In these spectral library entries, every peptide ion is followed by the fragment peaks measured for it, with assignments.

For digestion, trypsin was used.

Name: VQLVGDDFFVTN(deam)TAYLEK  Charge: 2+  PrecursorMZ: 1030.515
147.113	199	y1+
159.091	237	?
169.097	276	?
175.119	190	?
185.166	129	int LV-CO
201.124	150	int VT
204.087	212	?
211.108	150	b2-NH3+
213.159	120	int LV
228.135	999	b2+
242.151	162	int QL
244.166	184	?
248.160	122	?
268.167	185	?
272.170	111	?
341.219	644	b3+
431.193	189	?
530.264	132	?
535.306	116	?
552.304	165	y4+
698.375	158	?
724.397	155	y6+
827.416	153	?
839.409	126	y7+
940.465	276	y8+
1013.496	161	?
1021.502	119	b9+
1039.544	175	?
1103.549	139	b10-NH3+
1157.553	180	?
1171.591	109	?
1186.602	216	y10+
1187.590	113	?
1263.602	111	?
1271.586	233	?
1285.549	457	?
1333.674	148	y11+
1448.703	128	y12+
1620.749	390	y14+
1719.807	175	y15+
Conf.: firm, 98%

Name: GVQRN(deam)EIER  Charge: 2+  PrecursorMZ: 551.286
84.044	74	immonium E-H2O
84.081	198	?
86.097	139	immonium L/I
101.071	127	immonium Q
102.055	286	immonium E
112.087	75	immonium R-NH3
129.102	999	a2+
130.086	116	?
136.076	437	?
147.112	291	?
157.097	119	b2+
158.092	96	y1-NH3+
175.119	863	y1+
186.123	121	?
257.160	81	a3+
269.124	92	?
287.134	82	y2-NH3+
343.234	246	?
385.218	101	?
417.245	130	y3+
464.727	142	y7-NH3++
528.353	212	?
533.769	131	?
542.279	133	prec-H2O++
542.774	313	prec-NH3++
546.285	205	y4+
556.284	219	b5+
644.260	96	?
661.316	146	y5+
685.327	258	b6+
691.414	206	?
716.395	295	?
759.289	280	?
762.450	131	?
798.418	176	b7+
800.386	91	y6-NH3+
888.328	134	?
899.458	84	a8+
927.448	374	b8+
959.381	94	?
Conf.: firm, 99%

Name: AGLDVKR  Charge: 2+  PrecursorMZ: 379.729
57.328	23	?
70.066	26	?
72.081	78	immonium V
84.045	27	?
84.081	38	immonium K-NH3
86.097	292	immonium L/I
101.071	25	a2+
102.055	25	?
119.049	26	?
120.081	31	?
129.066	38	b2+
129.102	52	?
136.076	999	?
143.118	72	?
147.044	69	?
147.113	27	?
148.076	37	?
171.112	28	?
175.119	138	y1+
193.097	72	?
197.128	49	?
200.139	26	?
215.139	59	?
221.092	104	?
240.135	22	?
267.109	30	?
315.701	49	y5++
321.155	27	?
338.182	55	?
344.211	92	y6++
346.182	78	?
389.250	28	?
402.282	42	y3+
451.267	38	?
490.298	43	?
516.288	80	?
517.308	109	y4+
538.299	124	?
577.313	38	?
595.320	278	?
Conf.: firm, 98%

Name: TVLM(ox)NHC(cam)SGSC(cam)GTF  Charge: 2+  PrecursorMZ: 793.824
110.071	81	immonium H
120.081	315	immonium F
129.102	999	?
133.042	166	immonium C(cam)
136.075	133	?
147.112	205	?
159.076	189	int GT
166.086	387	y1+
173.128	922	a2+
175.119	146	?
185.164	74	?
201.123	719	b2+
215.139	60	?
216.134	162	?
218.058	70	int C(cam)G
225.099	313	?
249.123	161	y2-H2O+
267.133	317	y2+
306.146	254	y3-H2O+
314.207	57	b3+
319.106	191	int C(cam)GT
386.213	329	?
466.175	186	y4-H2O+
676.813	135	?
783.869	82	?
784.381	71	?
872.386	72	b7+
959.399	67	b8+
1016.426	82	b9+
1085.447	130	b10-H2O+
1086.443	136	b10-NH3+
1103.453	203	b10+
1200.517	131	?
1224.527	583	?
1256.470	58	?
1259.606	76	?
1273.430	63	y11+
1320.504	63	b12+
1360.660	164	?
1386.519	146	y12+
Conf.: good, 90%
Could also be: TVLMNH(ox)C(cam)SGSC(cam)GTF: speculative, 5%